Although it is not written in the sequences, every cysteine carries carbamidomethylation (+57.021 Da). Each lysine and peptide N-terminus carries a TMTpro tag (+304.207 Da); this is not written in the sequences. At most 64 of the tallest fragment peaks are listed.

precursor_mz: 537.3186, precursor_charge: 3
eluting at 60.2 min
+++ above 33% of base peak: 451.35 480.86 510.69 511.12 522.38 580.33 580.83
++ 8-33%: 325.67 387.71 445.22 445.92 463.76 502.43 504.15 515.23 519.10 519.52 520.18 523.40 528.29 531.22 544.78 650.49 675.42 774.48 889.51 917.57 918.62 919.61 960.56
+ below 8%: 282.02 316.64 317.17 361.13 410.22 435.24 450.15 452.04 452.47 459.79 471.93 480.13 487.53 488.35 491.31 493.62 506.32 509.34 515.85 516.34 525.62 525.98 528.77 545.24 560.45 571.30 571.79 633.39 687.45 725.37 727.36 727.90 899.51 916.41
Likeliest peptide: AALDVDAQAK (prob. 99%)
Modified residues: only the fixed ones
Chemical formula: C58[13C]14H122N14[15N]4O22
Theoretical neutral mass: 1608.9332 Da
Matched intensity: 53%
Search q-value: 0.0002
Source protein: Glutamyl-tRNA reductase (hemA, A0A291QDA0)
Species: Streptomyces formicae
Precursor neutral mass: 1608.934 Da
Residues whose order the peaks leave open: A1-L3
Marked peaks: 580.33 [b9++]; 451.35 [y1]; 480.86 [b7++]; 522.38 [y2]; 445.22 [b6++]; 387.71 [b5++]; 889.51 [b6]; 325.67 [y3++]; 650.49 [y3]; 523.40 [y2 isotope]; 774.48 [b5]; 960.56 [b7]; 917.57 [y6-H2O]; 675.42 [b4]; 544.78 [b8++]; 633.39 [y3-NH3]; 560.45 [b3]; 525.98 [y7++]

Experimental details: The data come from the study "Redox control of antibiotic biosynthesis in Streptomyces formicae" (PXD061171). Taxon: Streptomyces formicae. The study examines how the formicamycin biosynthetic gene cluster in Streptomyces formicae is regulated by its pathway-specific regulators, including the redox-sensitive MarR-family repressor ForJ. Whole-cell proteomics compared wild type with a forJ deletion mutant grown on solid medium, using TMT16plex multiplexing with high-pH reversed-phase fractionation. Sample conditions: material: whole-cell biomass; medium: SFM agar; time: 5 days growth. The proteins were cleaved with trypsin. Instrument = Orbitrap Eclipse; fragmentation = CID. MS2 resolution: low (0.5 m/z tolerance).